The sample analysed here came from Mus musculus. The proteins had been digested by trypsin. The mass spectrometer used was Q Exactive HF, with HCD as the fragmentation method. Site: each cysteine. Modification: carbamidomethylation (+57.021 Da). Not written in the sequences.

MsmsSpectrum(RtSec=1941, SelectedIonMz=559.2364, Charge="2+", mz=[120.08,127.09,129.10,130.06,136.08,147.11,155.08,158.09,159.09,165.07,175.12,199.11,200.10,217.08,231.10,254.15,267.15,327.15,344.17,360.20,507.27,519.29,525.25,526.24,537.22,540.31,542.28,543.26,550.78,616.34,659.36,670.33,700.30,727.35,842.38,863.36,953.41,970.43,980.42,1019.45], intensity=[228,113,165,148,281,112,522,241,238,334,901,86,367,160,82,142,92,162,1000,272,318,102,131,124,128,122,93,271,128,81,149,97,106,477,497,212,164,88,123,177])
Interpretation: M[Oxidation]QDGYFGGAR (almost certain, 99%)
Chemical formula: C47H68N14O16S | Calculated mass: 1116.4658 Da | Error: -6.8 ppm | Explained intensity: 39% | Bonds covered: 7 of 9 | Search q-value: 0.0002 | From protein: Phosphorylase b kinase regulatory subunit alpha, skeletal muscle isoform (Phka1, P18826) | Position in protein: 589-598 | Order not fixed by the main ion series: G7-A9
Peak identities: 120.08: immonium F | 136.08: immonium Y | 158.09: y1-NH3 | 175.12: y1 | 360.20: y4 | 507.27: y5 | 670.33: y6 | 727.35: y7 | 842.38: y8 | 953.41: y9-NH3 | 970.43: y9